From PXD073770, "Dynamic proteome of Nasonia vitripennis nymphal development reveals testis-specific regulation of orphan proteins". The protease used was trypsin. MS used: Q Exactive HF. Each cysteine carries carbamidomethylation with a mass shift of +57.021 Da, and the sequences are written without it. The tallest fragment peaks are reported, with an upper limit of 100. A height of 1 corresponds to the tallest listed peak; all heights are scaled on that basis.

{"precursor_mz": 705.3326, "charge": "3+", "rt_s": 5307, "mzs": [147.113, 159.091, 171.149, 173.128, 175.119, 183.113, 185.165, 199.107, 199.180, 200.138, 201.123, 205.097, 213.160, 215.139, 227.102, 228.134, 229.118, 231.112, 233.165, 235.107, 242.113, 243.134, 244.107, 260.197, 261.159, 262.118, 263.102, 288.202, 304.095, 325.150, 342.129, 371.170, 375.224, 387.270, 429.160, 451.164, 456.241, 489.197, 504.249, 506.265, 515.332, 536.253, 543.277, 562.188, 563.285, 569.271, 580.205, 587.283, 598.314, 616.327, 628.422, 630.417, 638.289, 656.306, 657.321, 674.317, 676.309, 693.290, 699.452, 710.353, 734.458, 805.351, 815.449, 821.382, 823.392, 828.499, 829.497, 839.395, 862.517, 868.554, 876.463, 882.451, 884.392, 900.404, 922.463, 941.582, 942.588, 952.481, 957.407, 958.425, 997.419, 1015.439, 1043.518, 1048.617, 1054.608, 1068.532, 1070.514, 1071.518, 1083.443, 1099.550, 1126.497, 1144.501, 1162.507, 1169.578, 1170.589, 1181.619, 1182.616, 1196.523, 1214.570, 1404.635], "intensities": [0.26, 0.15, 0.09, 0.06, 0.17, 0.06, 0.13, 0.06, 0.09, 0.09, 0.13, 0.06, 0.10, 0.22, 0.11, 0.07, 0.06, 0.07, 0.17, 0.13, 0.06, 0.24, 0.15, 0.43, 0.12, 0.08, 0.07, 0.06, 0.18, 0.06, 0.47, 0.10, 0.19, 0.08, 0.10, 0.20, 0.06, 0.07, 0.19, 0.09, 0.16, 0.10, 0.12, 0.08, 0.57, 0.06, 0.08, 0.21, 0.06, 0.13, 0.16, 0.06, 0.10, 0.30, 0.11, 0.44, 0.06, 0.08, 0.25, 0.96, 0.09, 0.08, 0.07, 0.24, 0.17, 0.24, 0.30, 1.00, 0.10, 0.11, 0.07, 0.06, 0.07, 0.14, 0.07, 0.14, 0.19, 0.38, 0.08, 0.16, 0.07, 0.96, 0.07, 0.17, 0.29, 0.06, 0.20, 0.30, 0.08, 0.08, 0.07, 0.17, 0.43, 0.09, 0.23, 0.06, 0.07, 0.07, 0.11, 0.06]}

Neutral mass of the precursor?
The calculation (m/z − 1.00728) × 3 returns 2112.976 Da.

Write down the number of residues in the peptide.
Number of residues: 19.

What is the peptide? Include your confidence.
MPGSTLSPEDFLEFGMDIK
Certainty: firm

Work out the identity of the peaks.
| m/z | ion |
|---|---|
| 147.113 | y1 |
| 260.197 | y2 |
| 375.224 | y3 |
| 506.265 | y4 |
| 563.285 | y5 |
| 710.353 | y6 |
| 839.395 | y7 |
| 952.481 | y8 |
| 1099.550 | y9 |
| 1214.570 | y10 |
| 587.283 | b6 |
| 674.317 | b7 |
| 900.404 | b9 |
| 1015.439 | b10 |
| 1162.507 | b11 |
| 1404.635 | b13 |
| 821.382 | y7-H2O |
| 569.271 | b6-H2O |
| 656.306 | b7-H2O |
| 997.419 | b10-H2O |
| 1144.501 | b11-H2O |
| 173.128 | int(LS-CO) |
| 183.113 | int(LS-H2O) |
| 199.107 | int(PE-CO) |
| 201.123 | int(LS) |
| 205.097 | int(FG) |
| 215.139 | int(TL) |
| 227.102 | int(PE) |
| 229.118 | int(DI) |
| 233.165 | int(FL-CO) |
| 235.107 | int(DF-CO) |
| 242.113 | int(PGS) |
| 243.134 | int(LE) |
| 261.159 | int(FL) |
| 263.102 | int(DF) |
| 304.095 | int(GMD) |
| 342.129 | int(PED) |
| 429.160 | int(SPED) |
| 451.164 | int(FGMD) |
| 489.197 | int(PEDF) |
| 543.277 | int(PGSTLS) |
Likely co-fragmented peptide: YLEHLEDGLVLEALQVLR, charge 3, m/z 704.06; its peaks: y1 175.119, y2 288.202, y3 387.270, y4 515.332, y6 699.452, y8 941.582, b9 1070.514, b10 1169.578